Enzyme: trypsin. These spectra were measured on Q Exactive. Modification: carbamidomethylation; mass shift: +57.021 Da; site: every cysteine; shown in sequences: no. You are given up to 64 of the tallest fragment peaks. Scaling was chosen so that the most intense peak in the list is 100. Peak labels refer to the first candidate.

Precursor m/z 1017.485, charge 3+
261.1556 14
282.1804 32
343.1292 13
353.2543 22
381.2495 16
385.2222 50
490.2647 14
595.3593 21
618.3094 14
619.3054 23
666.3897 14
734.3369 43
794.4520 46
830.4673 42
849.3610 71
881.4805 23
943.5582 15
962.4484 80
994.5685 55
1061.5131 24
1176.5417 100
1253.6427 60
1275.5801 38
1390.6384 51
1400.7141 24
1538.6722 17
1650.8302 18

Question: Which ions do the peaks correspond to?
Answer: 490.2647 -> y4 | 619.3054 -> y5 | 734.3369 -> y6 | 849.3610 -> y7 | 962.4484 -> y8 | 1061.5131 -> y9 | 1176.5417 -> y10 | 1390.6384 -> y12 | 385.2222 -> b3 | 595.3593 -> b5 | 666.3897 -> b6 | 794.4520 -> b7 | 881.4805 -> b8 | 994.5685 -> b9 | 1253.6427 -> b12 | 1400.7141 -> b13 | 282.1804 -> internal PLA

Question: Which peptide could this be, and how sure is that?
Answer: RVEPLAQSLGSDFLM(+15.99)DVDVLDDESLDR (90%)

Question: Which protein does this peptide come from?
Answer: Enoyl-[acyl-carrier-protein] reductase [NADH] (Pden_1651, A1B2K4), residues 48 to 74.

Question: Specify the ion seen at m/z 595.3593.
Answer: The peak at m/z 595.3593 is assigned to b5, which represents the first 5 residues (RVEPL), charge 1+.

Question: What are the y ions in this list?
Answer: y4, y5, y6, y7, y8, y9, y10 and y12.